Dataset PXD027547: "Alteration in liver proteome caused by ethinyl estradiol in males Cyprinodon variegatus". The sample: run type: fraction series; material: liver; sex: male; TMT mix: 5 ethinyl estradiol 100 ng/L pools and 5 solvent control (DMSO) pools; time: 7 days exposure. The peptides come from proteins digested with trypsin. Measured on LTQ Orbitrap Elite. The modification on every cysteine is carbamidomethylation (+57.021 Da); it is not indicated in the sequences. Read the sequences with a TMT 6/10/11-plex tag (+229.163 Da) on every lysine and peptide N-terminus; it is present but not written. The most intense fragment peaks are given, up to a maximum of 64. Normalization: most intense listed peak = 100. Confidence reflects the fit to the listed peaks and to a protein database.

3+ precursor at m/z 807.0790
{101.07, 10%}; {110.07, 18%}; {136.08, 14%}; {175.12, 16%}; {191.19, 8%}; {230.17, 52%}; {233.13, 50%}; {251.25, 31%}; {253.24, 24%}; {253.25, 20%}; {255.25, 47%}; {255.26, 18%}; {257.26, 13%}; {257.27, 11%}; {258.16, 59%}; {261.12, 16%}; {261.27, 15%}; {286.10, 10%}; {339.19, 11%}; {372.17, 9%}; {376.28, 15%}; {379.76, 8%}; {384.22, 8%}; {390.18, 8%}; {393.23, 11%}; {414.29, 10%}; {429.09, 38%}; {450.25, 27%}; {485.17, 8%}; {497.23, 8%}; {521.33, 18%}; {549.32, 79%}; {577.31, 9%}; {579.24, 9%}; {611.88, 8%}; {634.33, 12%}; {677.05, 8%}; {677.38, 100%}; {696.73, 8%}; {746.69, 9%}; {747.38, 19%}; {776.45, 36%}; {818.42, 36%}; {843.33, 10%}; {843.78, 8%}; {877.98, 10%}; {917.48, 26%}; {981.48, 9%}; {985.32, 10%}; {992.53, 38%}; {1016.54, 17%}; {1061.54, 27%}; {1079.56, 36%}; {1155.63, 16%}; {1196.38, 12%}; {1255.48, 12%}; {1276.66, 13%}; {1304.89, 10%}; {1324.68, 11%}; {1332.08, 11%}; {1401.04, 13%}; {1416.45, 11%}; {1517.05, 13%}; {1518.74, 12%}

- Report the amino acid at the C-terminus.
  Arginine (R).

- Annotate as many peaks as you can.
  y1 +R = 175.12 | y5 = 577.31 | y9 = 981.48 | b1 +Y = 393.23 | b2 +G = 450.25 | b3 +V = 549.32 | b4 +Q = 677.38 | b5 +V = 776.45 | b7 +TD = 992.53 | b8 +S = 1079.56 | y2-H2O = 258.16 | y3-NH3 = 390.18 | y7-CH4SO = 747.38 | y8-CH4SO = 818.42 | y9-CH4SO = 917.48 | b8-H2O = 1061.54 | a3 = 521.33 | internal-GVQV = 384.22 | immonium Q = 101.07 | immonium Y = 136.08 | cleaved tag = 230.17

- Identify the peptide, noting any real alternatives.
  YGVQVTDSPYVVASM[Oxidation]GIMTR, probability 0.98

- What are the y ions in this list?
  y1, y5 and y9.

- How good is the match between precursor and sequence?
  Calculated m/z: 807.0781; error: +1.1 ppm.

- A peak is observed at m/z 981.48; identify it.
  m/z 981.48 = y9; the last 9 residues (VASMGIMTR), charge 1+.